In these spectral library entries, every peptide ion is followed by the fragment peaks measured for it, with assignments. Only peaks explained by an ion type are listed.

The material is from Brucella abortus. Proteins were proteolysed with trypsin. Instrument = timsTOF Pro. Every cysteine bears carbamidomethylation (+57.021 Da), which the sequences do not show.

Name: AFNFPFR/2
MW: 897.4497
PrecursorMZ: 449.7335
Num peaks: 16
219.112 22 b2
262.116 21 internal FN
305.161 54 a3
316.125 14 b3-NH3
322.193 92 y2
333.158 51 b3
401.228 15 y3-H2O
402.215 156 y3-NH3
414.214 10 y6++
419.240 445 y3
549.282 73 y4-NH3
566.308 350 y4
663.324 236 y5-NH3
680.352 999 y5
810.394 99 y6-NH3
827.414 63 y6
Est. probability: 0.99

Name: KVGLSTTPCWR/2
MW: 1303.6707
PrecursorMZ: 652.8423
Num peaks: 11
344.177 11 y2-NH3
502.229 11 y8-NH3++
618.286 48 y4
687.408 35 b7
719.320 21 y5
820.380 33 y6
907.410 58 y7
944.495 13 b9
1077.517 121 y9
1176.580 48 y10
1304.680 999 precursor
Est. probability: 0.99

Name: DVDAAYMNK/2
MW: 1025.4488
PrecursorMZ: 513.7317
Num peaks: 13
244.132 35 y2-NH3
261.155 56 y2
302.139 36 a3
330.129 107 b3
375.168 61 y3-NH3
392.198 261 y3
401.163 40 b4
406.691 58 y7++
555.261 436 y4
626.296 120 y5
697.337 355 y6
795.328 59 y7-NH3
812.360 999 y7
Est. probability: 0.99